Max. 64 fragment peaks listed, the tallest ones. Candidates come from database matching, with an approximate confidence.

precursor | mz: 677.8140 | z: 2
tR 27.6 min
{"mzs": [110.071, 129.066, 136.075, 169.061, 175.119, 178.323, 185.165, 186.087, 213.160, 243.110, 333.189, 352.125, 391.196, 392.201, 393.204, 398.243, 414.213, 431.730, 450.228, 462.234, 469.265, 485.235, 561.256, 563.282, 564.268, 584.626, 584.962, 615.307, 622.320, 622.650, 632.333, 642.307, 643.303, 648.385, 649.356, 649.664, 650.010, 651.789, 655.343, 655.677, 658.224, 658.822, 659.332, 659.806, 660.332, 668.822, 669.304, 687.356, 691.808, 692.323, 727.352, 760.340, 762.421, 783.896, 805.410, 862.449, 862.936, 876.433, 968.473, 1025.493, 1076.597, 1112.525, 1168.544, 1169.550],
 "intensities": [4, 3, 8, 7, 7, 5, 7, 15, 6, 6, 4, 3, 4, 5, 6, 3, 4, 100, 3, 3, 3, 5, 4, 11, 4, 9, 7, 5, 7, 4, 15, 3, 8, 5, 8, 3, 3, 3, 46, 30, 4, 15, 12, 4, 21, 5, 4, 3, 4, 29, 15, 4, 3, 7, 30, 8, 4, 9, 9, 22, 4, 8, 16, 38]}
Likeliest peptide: GQGSGYIETETGR, 99%
Calculated mass: 1353.6161 Da
Error: -1.9 ppm
Explained intensity: 30%
Measured neutral mass: 1353.613 Da
Order not fixed by the main ion series: G1-Q2, T11-G12
Ion assignments: 136.075 immonium Y; 169.061 b2-NH3; 175.119 y1; 186.087 b2; 243.110 b3; 333.189 y3; 462.234 y4; 563.282 y5; 669.304 precursor-NH3(2+); 692.323 y6; 805.410 y7; 968.473 y8; 1025.493 y9; 1112.525 y10; 1169.550 y11

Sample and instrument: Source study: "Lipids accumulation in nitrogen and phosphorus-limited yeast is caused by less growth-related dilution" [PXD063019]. The study covers Yarrowia lipolytica and Rhodotorula toruloides. Conditions of this sample: strain: IFO0880; material: cells; method: label-free data-dependent acquisition, Orbitrap Fusion Lumos. The peptides come from proteins digested with trypsin. Fragmentation method: HCD.